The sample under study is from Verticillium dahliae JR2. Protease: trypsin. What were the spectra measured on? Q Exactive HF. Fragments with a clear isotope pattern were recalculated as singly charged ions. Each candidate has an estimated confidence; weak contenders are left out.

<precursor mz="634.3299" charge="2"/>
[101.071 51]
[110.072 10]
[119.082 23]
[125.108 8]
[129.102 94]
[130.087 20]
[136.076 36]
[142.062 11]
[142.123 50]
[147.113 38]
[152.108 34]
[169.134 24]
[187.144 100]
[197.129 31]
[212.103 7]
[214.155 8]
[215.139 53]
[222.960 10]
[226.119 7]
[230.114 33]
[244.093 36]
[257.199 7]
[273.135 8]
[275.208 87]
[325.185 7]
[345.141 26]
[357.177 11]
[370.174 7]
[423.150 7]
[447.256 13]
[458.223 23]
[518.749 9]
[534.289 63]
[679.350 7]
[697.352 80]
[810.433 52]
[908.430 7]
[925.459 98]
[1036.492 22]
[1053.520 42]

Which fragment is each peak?
Q immonium (101.071) | y1-H2O (129.102) | y1-NH3 (130.087) | Y immonium (136.076) | y1 (147.113) | a2 (187.144) | b2-H2O (197.129) | int(TQ-H2O) (212.103) | b2 (215.139) | int(TQ) (230.114) | int(QD) (244.093) | y2-H2O (257.199) | y2 (275.208) | b3-H2O (325.185) | int(TQD) (345.141) | int(QDL) (357.177) | int(YSGD) (423.150) | y4 (447.256) | b4 (458.223) | y9-NH3++ (518.749) | y5 (534.289) | y6 (697.352) | y7 (810.433) | y8-NH3 (908.430) | y8 (925.459) | y9-NH3 (1036.492) | y9 (1053.520)

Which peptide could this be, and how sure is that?
  LTQDLYSGDKK 0.99

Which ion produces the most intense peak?
m/z: 187.144 | Ion: a2 | Description: the first 2 residues (LT), charge 1+, minus CO

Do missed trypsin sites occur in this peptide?
1, after K10.

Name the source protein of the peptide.
Fatty acid synthase subunit beta (VDGE_00631, A0A444S966), residues 1151 to 1161; the same sequence is also encoded elsewhere (other genes: 1).

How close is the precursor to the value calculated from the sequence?
The theoretical value, m/z 634.3301, yields a relative error of -0.3 ppm.